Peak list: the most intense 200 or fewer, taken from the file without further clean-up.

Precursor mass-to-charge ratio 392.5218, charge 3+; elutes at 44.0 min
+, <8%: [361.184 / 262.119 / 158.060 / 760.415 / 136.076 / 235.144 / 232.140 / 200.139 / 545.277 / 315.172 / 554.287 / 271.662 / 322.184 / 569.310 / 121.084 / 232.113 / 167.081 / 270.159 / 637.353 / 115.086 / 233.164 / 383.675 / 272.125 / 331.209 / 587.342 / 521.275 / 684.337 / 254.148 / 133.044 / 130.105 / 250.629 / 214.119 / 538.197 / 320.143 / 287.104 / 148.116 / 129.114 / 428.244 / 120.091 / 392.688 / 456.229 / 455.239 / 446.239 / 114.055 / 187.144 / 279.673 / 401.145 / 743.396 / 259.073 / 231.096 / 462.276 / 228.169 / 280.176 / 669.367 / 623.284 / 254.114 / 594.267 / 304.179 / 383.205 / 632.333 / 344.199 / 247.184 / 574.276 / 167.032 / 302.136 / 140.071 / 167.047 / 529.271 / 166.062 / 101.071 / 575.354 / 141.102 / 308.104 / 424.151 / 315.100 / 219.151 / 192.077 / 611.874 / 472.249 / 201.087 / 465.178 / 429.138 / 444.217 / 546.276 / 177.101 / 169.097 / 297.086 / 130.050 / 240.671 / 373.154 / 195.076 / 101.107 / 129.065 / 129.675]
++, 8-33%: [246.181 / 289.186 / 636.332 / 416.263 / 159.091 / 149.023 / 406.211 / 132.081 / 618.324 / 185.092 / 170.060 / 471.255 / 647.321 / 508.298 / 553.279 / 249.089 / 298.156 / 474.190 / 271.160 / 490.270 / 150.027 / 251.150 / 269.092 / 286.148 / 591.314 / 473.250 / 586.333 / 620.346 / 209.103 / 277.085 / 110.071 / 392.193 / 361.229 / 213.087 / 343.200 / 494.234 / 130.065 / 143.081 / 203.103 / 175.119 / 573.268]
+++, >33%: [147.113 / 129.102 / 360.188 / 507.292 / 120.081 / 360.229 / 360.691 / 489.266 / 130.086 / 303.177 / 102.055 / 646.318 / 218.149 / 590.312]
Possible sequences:
  LHDQEFC[+57.0215]VK	almost certain
Modifications: carbamidomethylation on C7
Calculated monoisotopic mass: 1174.5441 Da
Mass error: -0.4 ppm
Explained intensity: 26%
Measured neutral mass: 1174.544 Da
Residues whose order the peaks leave open: L1-H2, D3-Q4
Peak assignments: y_1 +K at 147.113; y_2 +V at 246.181; y_3 +C[+57.0215] at 406.211; y_4 +F at 553.279; b_2 +LH at 251.150; b_4 +DQ at 494.234; y_1-H2O at 129.102; y_1-NH3 at 130.086; y_2-H2O at 228.169; Q immonium at 101.071; K immonium at 101.107; E immonium at 102.055; H immonium at 110.071; F immonium at 120.081; C(cam) immonium at 133.044; F immonium M+1 at 121.084; y_1 M+1 at 148.116; y_2 M+1 at 247.184; y_4 M+1 at 554.287
Probably co-isolated: KKPMAGFIAGR (3+, m/z 392.56): y_1 at 175.119; y_2 at 232.140; y_3 at 303.177; y_4 at 416.263; y_6 at 620.346; b_7 at 760.415

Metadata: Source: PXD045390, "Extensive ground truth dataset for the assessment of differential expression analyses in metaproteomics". Enzyme used for proteolysis: trypsin. Fragmentation: HCD; instrument: Orbitrap Exploris 480.